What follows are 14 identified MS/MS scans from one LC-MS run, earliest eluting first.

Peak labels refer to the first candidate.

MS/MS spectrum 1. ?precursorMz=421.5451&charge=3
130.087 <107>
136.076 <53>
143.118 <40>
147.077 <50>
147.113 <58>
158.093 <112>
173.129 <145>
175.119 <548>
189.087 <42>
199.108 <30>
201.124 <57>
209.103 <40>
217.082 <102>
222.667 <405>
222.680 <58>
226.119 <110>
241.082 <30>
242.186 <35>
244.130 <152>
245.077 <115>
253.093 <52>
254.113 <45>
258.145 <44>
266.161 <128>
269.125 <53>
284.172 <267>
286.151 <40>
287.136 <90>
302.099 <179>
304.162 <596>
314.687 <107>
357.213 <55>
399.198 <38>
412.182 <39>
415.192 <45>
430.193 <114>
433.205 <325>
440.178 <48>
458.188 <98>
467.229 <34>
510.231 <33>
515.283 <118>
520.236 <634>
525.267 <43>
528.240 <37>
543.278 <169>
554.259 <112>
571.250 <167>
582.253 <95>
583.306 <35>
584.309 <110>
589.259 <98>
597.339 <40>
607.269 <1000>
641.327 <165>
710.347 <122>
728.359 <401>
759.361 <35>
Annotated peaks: 175.119 (y1) | 304.162 (y2) | 433.205 (y3) | 520.236 (y4) | 607.269 (y5) | 242.186 (b2) | 357.213 (b3) | 543.278 (b5) | 158.093 (y1-NH3) | 286.151 (y2-H2O) | 287.136 (y2-NH3) | 415.192 (y3-H2O) | 589.259 (y5-H2O) | 759.361 (y7-H2O) | 525.267 (b5-H2O) | 515.283 (a5) | 173.129 (int(LS-CO)) | 189.087 (int(SE-CO)) | 201.124 (int(LS)) | 217.082 (int(SE)) | 244.130 (int(KD)) | 245.077 (int(DE)) | 258.145 (int(GLS)) | 302.099 (int(DEG)) | 430.193 (int(KDEG))
Match: IKDEGLSSEER (99%)
Bonds covered: 8 of 10
Order not fixed by the main ion series: I1-K2, E4-G5

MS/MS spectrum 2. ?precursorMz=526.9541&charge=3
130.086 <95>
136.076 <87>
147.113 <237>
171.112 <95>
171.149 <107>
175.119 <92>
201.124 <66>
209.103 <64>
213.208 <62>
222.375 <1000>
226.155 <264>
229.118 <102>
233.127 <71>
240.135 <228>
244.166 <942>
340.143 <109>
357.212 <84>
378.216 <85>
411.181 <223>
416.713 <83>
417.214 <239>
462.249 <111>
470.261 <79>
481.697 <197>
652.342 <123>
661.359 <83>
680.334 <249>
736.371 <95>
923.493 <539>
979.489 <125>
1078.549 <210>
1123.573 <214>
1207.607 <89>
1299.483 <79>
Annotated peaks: 147.113 (y1) | 244.166 (y2) | 470.261 (y4) | 923.493 (y8) | 462.249 (y8 2+) | 1123.573 (y10) | 661.359 (y12 2+) | 357.212 (b3) | 130.086 (y1-NH3) | 226.155 (y2-H2O) | 240.135 (b2-H2O) | 171.112 (int(VA)) | 201.124 (int(EV-CO)) | 229.118 (int(EV)) | 680.334 (int(PAREPE))
Match: KEVVAEPAREPEPK (99%)
Bonds covered: 7 of 13
Order not fixed by the main ion series: K1-E2, A5-E6, P7-E10, P11-E12

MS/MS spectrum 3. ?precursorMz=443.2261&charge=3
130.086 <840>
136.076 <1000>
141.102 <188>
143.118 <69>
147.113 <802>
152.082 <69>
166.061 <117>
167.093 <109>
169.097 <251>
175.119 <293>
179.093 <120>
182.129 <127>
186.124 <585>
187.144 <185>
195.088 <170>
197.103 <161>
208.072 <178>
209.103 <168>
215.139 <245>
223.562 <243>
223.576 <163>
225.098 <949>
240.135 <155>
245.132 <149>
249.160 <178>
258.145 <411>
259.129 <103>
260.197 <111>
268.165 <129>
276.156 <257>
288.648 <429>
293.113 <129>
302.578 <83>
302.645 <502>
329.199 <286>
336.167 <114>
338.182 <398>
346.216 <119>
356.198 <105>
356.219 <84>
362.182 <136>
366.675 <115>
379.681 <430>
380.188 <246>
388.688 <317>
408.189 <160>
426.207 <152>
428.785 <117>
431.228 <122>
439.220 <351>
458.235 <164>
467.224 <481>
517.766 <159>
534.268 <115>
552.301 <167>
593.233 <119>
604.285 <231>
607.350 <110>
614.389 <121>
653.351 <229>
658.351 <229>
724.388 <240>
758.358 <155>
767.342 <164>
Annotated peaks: 147.113 (y1) | 276.156 (y2) | 439.220 (y3) | 552.301 (y4) | 653.351 (y5) | 724.388 (y6) | 431.228 (y7 2+) | 225.098 (b2) | 338.182 (b3) | 467.224 (b4) | 604.285 (b5) | 302.645 (b5 2+) | 388.688 (b7 2+) | 130.086 (y1-NH3) | 258.145 (y2-H2O) | 259.129 (y2-NH3) | 758.358 (b7-H2O) | 379.681 (b7-H2O 2+) | 197.103 (a2) | 187.144 (int(TL-CO)) | 209.103 (int(HA)) | 215.139 (int(TL)) | 293.113 (int(YE)) | 136.076 (Imm-Y)
Match: SHLEHATLYEK (99%)
Bonds covered: 9 of 10
Order not fixed by the main ion series: S1-H2

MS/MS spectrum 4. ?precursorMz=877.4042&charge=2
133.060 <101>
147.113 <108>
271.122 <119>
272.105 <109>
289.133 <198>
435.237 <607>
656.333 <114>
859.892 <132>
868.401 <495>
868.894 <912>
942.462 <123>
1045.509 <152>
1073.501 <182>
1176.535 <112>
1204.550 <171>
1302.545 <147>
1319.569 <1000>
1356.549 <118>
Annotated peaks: 147.113 (y1) | 435.237 (y3) | 1356.549 (y12) | 656.333 (b5) | 942.462 (b9) | 1073.501 (b10) | 1204.550 (b11) | 1319.569 (b12) | 1302.545 (b12-NH3) | 1045.509 (a10) | 868.401 (parent-H2O 2+) | 868.894 (parent-NH3 2+) | 289.133 (int(C[Carbamidomethyl]K))
Match: QLREETGAGMMDC[Carbamidomethyl]KK (99%)
Bonds covered: 7 of 14
Order not fixed by the main ion series: Q1-R3, T6-G9, C13-K14

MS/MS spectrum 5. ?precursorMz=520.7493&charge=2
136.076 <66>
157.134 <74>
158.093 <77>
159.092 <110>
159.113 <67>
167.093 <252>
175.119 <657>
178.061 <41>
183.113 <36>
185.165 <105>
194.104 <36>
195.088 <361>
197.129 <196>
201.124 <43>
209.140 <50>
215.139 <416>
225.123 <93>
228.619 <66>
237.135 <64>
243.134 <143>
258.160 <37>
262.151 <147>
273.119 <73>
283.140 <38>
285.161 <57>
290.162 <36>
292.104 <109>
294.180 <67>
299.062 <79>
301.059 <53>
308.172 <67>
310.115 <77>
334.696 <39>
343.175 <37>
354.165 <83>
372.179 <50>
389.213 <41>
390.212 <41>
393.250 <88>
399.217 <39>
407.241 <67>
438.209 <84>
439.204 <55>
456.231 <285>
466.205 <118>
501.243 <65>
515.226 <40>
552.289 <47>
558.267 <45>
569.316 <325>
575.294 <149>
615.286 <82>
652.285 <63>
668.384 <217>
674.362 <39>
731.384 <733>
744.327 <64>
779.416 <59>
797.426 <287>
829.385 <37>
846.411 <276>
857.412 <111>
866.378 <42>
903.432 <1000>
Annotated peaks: 175.119 (y1) | 389.213 (y3) | 575.294 (y4) | 674.362 (y5) | 731.384 (y6) | 846.411 (y7) | 903.432 (y8) | 195.088 (b2) | 310.115 (b3) | 466.205 (b5) | 652.285 (b6) | 866.378 (b8) | 158.093 (y1-NH3) | 273.119 (y2-NH3) | 558.267 (y4-NH3) | 829.385 (y7-NH3) | 292.104 (b3-H2O) | 167.093 (a2) | 438.209 (a5) | 343.175 (int(GVW)) | 159.092 (Imm-W)
Match: HGDGVWVDR (99%)
Bonds covered: 7 of 8
Order not fixed by the main ion series: V7-D8

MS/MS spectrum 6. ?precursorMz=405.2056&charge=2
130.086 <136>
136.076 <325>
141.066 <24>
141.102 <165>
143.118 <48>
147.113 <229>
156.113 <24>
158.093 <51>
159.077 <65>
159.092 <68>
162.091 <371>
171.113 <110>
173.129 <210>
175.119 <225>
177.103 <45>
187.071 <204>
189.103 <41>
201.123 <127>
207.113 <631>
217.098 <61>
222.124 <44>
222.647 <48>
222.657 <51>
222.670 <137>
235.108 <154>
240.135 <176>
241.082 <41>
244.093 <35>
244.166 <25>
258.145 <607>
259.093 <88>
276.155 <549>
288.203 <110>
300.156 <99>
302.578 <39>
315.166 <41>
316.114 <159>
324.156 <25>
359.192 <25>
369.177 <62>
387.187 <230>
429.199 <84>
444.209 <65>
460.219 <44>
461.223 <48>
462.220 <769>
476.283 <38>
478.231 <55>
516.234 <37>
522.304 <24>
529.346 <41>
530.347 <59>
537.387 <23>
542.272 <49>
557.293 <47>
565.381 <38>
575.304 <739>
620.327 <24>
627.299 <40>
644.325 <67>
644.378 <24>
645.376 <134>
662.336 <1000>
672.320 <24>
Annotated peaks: 147.113 (y1) | 276.155 (y2) | 462.220 (y4) | 575.304 (y5) | 662.336 (y6) | 235.108 (b2) | 130.086 (y1-NH3) | 258.145 (y2-H2O) | 387.187 (y3-H2O) | 444.209 (y4-H2O) | 557.293 (y5-H2O) | 644.325 (y6-H2O) | 217.098 (b2-H2O) | 207.113 (a2) | 143.118 (int(LG-CO)) | 159.077 (int(GE-CO)) | 171.113 (int(LG)) | 173.129 (int(SL-CO)) | 187.071 (int(GE)) | 201.123 (int(SL)) | 241.082 (int(EE-H2O)) | 259.093 (int(EE)) | 300.156 (int(LGE)) | 316.114 (int(GEE)) | 429.199 (int(LGEE))
Match: FSLGEEK (98%)
Bonds covered: 5 of 6
Order not fixed by the main ion series: G4-E5

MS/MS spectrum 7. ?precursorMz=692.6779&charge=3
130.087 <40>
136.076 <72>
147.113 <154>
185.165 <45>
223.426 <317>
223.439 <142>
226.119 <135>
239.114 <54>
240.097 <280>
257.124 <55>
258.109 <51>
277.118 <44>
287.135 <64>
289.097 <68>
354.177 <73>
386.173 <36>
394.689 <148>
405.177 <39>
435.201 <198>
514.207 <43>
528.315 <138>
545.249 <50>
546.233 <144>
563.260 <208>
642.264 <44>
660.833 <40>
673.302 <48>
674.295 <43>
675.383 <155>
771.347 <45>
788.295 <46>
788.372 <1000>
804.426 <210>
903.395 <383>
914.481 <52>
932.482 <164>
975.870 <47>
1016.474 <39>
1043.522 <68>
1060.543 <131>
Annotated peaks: 147.113 (y1) | 435.201 (y3) | 563.260 (y4) | 788.372 (y6) | 394.689 (y6 2+) | 903.395 (y7) | 1016.474 (y8) | 528.315 (b5) | 675.383 (b6) | 804.426 (b7) | 932.482 (b8) | 1060.543 (b9) | 130.087 (y1-NH3) | 545.249 (y4-H2O) | 546.233 (y4-NH3) | 674.295 (y5-NH3) | 771.347 (y6-NH3) | 386.173 (y6-NH3 2+) | 914.481 (b8-H2O) | 1043.522 (b9-NH3) | 226.119 (int(PQ)) | 240.097 (int(EQ-H2O)) | 257.124 (int(QQ)) | 258.109 (int(EQ)) | 277.118 (int(FE)) | 287.135 (int(SQA)) | 289.097 (int(QC[Carbamidomethyl])) | 354.177 (int(PQQ)) | 405.177 (int(FEQ)) | 514.207 (int(PQQC[Carbamidomethyl])) | 642.264 (int(PQQC[Carbamidomethyl]Q))
Match: KISQAFEQQIDPQQC[Carbamidomethyl]QK (99%)
Bonds covered: 10 of 16
Order not fixed by the main ion series: K1-A5, P12-Q13, C15-Q16

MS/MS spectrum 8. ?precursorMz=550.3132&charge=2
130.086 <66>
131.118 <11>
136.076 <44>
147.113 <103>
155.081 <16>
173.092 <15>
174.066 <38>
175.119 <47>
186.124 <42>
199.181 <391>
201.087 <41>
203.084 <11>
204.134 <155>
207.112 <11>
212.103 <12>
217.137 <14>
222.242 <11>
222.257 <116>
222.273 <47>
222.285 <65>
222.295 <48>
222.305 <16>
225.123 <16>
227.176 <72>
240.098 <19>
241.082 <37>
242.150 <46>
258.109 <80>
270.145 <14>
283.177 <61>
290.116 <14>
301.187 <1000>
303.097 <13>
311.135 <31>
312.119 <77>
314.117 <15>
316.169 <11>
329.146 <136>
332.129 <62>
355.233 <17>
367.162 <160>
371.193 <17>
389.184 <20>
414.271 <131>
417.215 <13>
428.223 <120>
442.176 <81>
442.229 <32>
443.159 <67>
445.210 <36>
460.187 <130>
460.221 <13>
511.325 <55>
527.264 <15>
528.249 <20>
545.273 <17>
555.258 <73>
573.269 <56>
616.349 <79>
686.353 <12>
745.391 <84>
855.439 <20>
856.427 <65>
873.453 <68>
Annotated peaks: 147.113 (y1) | 204.134 (y2) | 301.187 (y3) | 414.271 (y4) | 616.349 (y6) | 745.391 (y7) | 873.453 (y8) | 227.176 (b2) | 355.233 (b3) | 686.353 (b6) | 130.086 (y1-NH3) | 186.124 (y2-H2O) | 283.177 (y3-H2O) | 855.439 (y8-H2O) | 856.427 (y8-NH3) | 428.223 (y8-H2O 2+) | 199.181 (a2) | 155.081 (int(PG)) | 173.092 (int(EA-CO)) | 201.087 (int(EA)) | 203.084 (int(AM)) | 240.098 (int(QE-H2O)) | 242.150 (int(IQ)) | 258.109 (int(QE)) | 311.135 (int(QEA-H2O)) | 314.117 (int(EAM-H2O)) | 316.169 (int(AMI)) | 329.146 (int(QEA)) | 332.129 (int(EAM)) | 371.193 (int(IQE)) | 442.229 (int(IQEA)) | 445.210 (int(EAMI)) | 460.187 (int(QEAM))
Match: IIQEAMIPGK (99%)
Bonds covered: 7 of 9
Order not fixed by the main ion series: A5-M6

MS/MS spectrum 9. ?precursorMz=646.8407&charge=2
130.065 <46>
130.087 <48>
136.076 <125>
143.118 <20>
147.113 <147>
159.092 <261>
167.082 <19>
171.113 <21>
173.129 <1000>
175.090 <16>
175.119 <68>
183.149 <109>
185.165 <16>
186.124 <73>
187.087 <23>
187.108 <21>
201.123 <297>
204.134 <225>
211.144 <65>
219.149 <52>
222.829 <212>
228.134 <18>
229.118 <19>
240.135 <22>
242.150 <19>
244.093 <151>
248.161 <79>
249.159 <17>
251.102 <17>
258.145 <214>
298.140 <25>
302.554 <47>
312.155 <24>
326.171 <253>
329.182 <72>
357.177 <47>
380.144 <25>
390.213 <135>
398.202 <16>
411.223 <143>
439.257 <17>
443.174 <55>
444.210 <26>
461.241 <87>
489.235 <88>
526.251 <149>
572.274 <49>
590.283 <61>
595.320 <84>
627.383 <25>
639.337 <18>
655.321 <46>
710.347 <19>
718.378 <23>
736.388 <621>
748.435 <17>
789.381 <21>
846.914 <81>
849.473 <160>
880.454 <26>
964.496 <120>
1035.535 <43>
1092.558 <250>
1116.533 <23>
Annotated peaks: 147.113 (y1) | 248.161 (y2) | 411.223 (y3) | 526.251 (y4) | 639.337 (y5) | 736.388 (y6) | 849.473 (y7) | 964.496 (y8) | 1035.535 (y9) | 1092.558 (y10) | 201.123 (b2) | 258.145 (b3) | 329.182 (b4) | 444.210 (b5) | 130.087 (y1-NH3) | 718.378 (y6-H2O) | 240.135 (b3-H2O) | 173.129 (a2) | 143.118 (int(LG-CO)) | 171.113 (int(LG)) | 183.149 (int(LP-CO)) | 211.144 (int(LP)) | 229.118 (int(DL)) | 242.150 (int(LGA)) | 244.093 (int(GAD)) | 326.171 (int(DLP)) | 357.177 (int(LGAD)) | 380.144 (int(DYT)) | 439.257 (int(DLPI)) | 489.235 (int(PIDY)) | 590.283 (int(PIDYT)) | 136.076 (Imm-Y)
Match: SLGADLPIDYTK (99%)
Bonds covered: 10 of 11
Order not fixed by the main ion series: S1-L2

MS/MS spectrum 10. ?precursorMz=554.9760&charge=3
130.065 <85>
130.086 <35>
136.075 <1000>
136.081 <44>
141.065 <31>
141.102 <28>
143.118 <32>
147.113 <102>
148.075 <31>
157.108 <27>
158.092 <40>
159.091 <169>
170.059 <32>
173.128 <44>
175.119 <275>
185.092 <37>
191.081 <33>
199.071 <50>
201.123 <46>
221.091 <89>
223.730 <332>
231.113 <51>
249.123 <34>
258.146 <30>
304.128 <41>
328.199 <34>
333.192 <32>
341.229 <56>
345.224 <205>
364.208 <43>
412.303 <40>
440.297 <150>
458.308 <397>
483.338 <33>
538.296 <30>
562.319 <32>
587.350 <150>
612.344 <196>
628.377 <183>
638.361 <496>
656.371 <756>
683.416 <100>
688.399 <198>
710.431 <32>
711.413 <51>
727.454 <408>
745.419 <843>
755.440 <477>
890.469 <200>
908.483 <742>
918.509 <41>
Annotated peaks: 175.119 (y1) | 345.224 (y3) | 458.308 (y4) | 587.350 (y5) | 688.399 (y6) | 745.419 (y7) | 908.483 (y8) | 341.229 (b3) | 440.297 (b4) | 656.371 (b6) | 755.440 (b7) | 918.509 (b8) | 157.108 (y1-H2O) | 158.092 (y1-NH3) | 328.199 (y3-NH3) | 364.208 (y7-H2O 2+) | 890.469 (y8-H2O) | 538.296 (b5-NH3) | 638.361 (b6-H2O) | 412.303 (a4) | 628.377 (a6) | 173.128 (int(TV-CO)) | 201.123 (int(TV)) | 221.091 (int(YG)) | 136.075 (Imm-Y)
Match: RALVDTVYGTELGIR (99%)
Bonds covered: 10 of 14
Order not fixed by the main ion series: R1-L3, D5-T6, G13-I14

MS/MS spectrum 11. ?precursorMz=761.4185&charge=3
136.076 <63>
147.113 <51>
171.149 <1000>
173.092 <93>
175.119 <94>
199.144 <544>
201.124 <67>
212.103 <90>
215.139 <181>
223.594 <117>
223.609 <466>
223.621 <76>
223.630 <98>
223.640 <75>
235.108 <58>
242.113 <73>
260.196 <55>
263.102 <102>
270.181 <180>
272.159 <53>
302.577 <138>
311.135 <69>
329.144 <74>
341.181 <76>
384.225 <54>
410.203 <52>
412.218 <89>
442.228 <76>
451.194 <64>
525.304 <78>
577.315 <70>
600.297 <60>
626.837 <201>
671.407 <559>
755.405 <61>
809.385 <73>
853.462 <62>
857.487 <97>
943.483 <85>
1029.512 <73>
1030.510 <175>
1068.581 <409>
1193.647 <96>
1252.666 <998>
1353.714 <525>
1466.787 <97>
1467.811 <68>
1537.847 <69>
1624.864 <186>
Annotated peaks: 147.113 (y1) | 260.196 (y2) | 671.407 (y6) | 857.487 (y7) | 1068.581 (y9) | 1252.666 (y11) | 626.837 (y11 2+) | 1353.714 (y12) | 1466.787 (y13) | 1537.847 (y14) | 1624.864 (y15) | 199.144 (b2) | 270.181 (b3) | 171.149 (a2) | 755.405 (parent-H2O 3+) | 173.092 (int(AT)) | 201.124 (int(SI)) | 212.103 (int(PN)) | 215.139 (int(IT)) | 272.159 (int(VAT)) | 412.218 (int(PADK)) | 525.304 (int(PADKI))
Match: VVATSSISAITPSPNWPADKIK (99%)
Bonds covered: 12 of 21
Order not fixed by the main ion series: T4-I7, P12-S13, P14-N15, P17-K20

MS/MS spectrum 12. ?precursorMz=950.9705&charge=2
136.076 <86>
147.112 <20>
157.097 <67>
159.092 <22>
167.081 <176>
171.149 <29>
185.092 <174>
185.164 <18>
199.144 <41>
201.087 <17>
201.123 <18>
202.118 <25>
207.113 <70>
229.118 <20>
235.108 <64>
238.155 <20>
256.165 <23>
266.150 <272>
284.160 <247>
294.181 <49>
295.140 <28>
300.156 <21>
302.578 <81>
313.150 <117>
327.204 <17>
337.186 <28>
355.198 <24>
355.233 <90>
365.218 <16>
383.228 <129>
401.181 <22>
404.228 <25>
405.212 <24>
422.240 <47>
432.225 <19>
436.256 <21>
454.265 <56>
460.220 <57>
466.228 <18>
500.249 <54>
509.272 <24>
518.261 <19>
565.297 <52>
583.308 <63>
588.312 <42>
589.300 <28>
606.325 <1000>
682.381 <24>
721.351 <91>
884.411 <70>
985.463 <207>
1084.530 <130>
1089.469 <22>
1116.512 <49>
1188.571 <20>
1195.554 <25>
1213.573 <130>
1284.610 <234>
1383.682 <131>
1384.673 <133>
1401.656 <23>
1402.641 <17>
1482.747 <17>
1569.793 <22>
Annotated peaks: 147.112 (y1) | 294.181 (y2) | 422.240 (y3) | 509.272 (y4) | 606.325 (y5) | 721.351 (y6) | 884.411 (y7) | 985.463 (y8) | 1084.530 (y9) | 1213.573 (y10) | 1284.610 (y11) | 1383.682 (y12) | 1482.747 (y13) | 1569.793 (y14) | 235.108 (b2) | 518.261 (b5) | 404.228 (y3-H2O) | 405.212 (y3-NH3) | 588.312 (y5-H2O) | 589.300 (y5-NH3) | 1195.554 (y10-H2O) | 401.181 (b4-H2O) | 500.249 (b5-H2O) | 207.113 (a2) | 157.097 (int(PS-CO)) | 167.081 (int(PS-H2O)) | 171.149 (int(VV-CO)) | 185.092 (int(PS)) | 199.144 (int(VV)) | 201.087 (int(AE)) | 201.123 (int(VT)) | 229.118 (int(EV)) | 266.150 (int(PSV-H2O)) | 284.160 (int(PSV)) | 295.140 (int(PSQ-H2O)) | 300.156 (int(VAE)) | 313.150 (int(PSQ)) | 355.198 (int(APSV)) | 383.228 (int(PSVV)) | 454.265 (int(PSVVA)) | 460.220 (int(PSQF)) | 583.308 (int(PSVVAE)) | 136.076 (Imm-Y)
Match: YAPSVVAEVTYDPSQFK (99%)
Bonds covered: 15 of 16
Order not fixed by the main ion series: Y1-A2

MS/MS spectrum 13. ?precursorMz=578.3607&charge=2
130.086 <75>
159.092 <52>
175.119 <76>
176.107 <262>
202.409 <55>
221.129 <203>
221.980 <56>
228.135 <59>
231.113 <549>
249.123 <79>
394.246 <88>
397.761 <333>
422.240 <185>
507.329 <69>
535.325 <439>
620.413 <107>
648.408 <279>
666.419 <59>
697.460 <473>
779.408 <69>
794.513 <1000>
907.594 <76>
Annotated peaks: 697.460 (y6) | 794.513 (y7) | 397.761 (y7 2+) | 907.594 (y8) | 249.123 (b2) | 130.086 (y1-NH3) | 231.113 (b2-H2O) | 221.129 (a2) | 228.135 (int(NL)) | 422.240 (int(LPPN)) | 535.325 (int(PPNLL)) | 648.408 (int(PPNLLL))
Match: FTLPPNLLLK (90%)
Bonds covered: 3 of 9
Order not fixed by the main ion series: F1-T2, P5-K10

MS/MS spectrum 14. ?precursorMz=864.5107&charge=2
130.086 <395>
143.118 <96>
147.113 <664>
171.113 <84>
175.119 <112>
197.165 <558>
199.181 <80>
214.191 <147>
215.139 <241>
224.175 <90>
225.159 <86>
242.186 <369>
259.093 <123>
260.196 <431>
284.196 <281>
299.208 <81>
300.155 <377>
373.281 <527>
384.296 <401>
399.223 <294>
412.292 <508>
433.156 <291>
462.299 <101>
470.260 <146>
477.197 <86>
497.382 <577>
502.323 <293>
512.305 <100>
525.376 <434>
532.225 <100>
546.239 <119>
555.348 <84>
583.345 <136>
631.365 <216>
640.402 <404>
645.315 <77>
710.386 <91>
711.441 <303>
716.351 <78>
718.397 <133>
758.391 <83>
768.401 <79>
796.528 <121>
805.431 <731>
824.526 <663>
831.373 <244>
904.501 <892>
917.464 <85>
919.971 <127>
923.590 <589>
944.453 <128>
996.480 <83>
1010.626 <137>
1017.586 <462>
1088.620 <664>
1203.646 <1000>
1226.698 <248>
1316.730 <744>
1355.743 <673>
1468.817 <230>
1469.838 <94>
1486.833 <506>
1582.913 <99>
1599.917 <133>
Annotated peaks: 147.113 (y1) | 260.196 (y2) | 373.281 (y3) | 502.323 (y4) | 631.365 (y5) | 718.397 (y6) | 805.431 (y7) | 904.501 (y8) | 1017.586 (y9) | 1088.620 (y10) | 1203.646 (y11) | 1316.730 (y12) | 1486.833 (y14) | 1599.917 (y15) | 242.186 (b2) | 299.208 (b3) | 412.292 (b4) | 525.376 (b5) | 640.402 (b6) | 711.441 (b7) | 824.526 (b8) | 923.590 (b9) | 462.299 (b9 2+) | 1010.626 (b10) | 1226.698 (b12) | 1355.743 (b13) | 1468.817 (b14) | 130.086 (y1-NH3) | 224.175 (b2-H2O) | 225.159 (b2-NH3) | 214.191 (a2) | 384.296 (a4) | 497.382 (a5) | 796.528 (a8) | 143.118 (int(LG-CO)) | 171.113 (int(LG)) | 259.093 (int(EE)) | 284.196 (int(LGL)) | 300.155 (int(IDA)) | 399.223 (int(GLID)) | 433.156 (int(SSEE))
Match: KLGLIDAIVSSEELLK (99%)
Bonds covered: 15 of 15
Order not fixed by the main ion series: none

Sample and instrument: Origin (species): Cajanus cajan. The sample: material: leaf. Digestion enzyme: trypsin. Instrument of acquisition: Q Exactive HF.